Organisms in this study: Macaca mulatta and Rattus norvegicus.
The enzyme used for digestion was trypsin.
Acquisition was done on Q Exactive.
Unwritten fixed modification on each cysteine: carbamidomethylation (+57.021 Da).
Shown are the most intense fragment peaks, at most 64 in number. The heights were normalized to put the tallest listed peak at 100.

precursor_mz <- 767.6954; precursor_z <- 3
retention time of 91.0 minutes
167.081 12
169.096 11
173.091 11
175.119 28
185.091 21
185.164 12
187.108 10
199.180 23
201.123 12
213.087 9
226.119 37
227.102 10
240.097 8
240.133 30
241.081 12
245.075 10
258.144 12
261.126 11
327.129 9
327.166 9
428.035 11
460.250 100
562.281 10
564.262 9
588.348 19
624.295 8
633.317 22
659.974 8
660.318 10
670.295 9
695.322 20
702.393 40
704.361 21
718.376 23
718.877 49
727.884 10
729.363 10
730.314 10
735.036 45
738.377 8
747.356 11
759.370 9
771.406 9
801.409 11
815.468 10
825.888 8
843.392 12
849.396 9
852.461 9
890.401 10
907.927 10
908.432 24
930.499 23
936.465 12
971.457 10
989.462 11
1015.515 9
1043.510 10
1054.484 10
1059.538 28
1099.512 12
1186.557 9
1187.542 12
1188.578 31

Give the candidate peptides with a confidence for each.
LIS[+79.9663]KEANNYEEDLNKPTSR
Probability correct: 0.99
Not ruled out: -

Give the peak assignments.
175.12 = y1, 460.25 = y4, 588.35 = y5, 702.39 = y6, 815.47 = y7, 930.50 = y8, 1059.54 = y9, 1188.58 = y10, 825.89 = y14++, 890.40 = y15++, 852.46 = b8-H3PO4, 1015.52 = b9-H3PO4, 199.18 = a2, 735.04 = prec-H3PO4+++